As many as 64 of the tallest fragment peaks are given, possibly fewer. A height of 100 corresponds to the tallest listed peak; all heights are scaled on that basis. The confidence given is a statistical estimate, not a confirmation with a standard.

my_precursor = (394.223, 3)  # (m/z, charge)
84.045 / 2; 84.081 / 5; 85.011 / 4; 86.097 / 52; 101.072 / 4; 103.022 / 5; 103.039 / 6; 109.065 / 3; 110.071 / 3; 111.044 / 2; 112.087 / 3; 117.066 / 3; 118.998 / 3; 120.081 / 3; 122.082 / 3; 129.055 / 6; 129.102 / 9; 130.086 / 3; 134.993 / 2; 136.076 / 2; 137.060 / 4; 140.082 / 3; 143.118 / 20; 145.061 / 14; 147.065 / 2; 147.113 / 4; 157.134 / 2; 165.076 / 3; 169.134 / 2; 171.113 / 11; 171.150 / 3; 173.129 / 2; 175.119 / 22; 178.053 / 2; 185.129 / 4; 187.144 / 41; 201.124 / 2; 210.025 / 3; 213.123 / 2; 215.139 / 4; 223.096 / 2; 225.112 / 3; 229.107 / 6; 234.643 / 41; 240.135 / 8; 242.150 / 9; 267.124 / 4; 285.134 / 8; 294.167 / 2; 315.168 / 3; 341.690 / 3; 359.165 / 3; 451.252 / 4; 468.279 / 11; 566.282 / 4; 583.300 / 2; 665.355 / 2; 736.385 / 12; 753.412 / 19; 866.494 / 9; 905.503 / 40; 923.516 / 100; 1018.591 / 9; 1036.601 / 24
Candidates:
* SGIGPAAAPAGRR (confidence 70%)
Peak annotations: 86.097 = imm L/I; 112.087 = imm R-NH3; 117.066 = a2; 145.061 = b2; 175.119 = y1; 240.135 = b3-H2O; 315.168 = b4; 866.494 = y9; 923.516 = y10; 1036.601 = y11

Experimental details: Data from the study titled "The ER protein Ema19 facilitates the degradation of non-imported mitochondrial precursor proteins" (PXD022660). The study covers Chlamydomonas reinhardtii and Saccharomyces cerevisiae. Proteolysis: trypsin. Which instrument? Q Exactive HF. The software merged each recognised isotope cluster into one peak at charge 1.